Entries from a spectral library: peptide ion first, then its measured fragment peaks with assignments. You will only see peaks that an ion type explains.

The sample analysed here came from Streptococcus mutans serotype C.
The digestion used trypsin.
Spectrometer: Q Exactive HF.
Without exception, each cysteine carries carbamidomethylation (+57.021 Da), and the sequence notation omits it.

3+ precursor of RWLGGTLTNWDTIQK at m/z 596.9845
(129.102;626) (y1-H2O)
(130.086;309) (y1-NH3)
(147.112;630) (y1)
(159.091;506) (Imm-W)
(228.133;116) (internal LGG)
(257.160;295) (y2-H2O)
(258.143;634) (y2-NH3)
(275.171;266) (y2)
(388.255;123) (y3)
(456.271;135) (b3)
(489.300;263) (y4)
(513.290;132) (b4)
(570.312;487) (b5)
(604.330;426) (y5)
(643.364;372) (a6)
(653.351;601) (b6-H2O)
(671.359;999) (b6)
(756.448;487) (a7)
(784.441;487) (b7)
(790.406;448) (y6)
(867.483;230) (b8-H2O)
(885.487;120) (b8)
(904.448;330) (y7)
(999.528;359) (b9)
(1005.492;348) (y8)
How sure: confident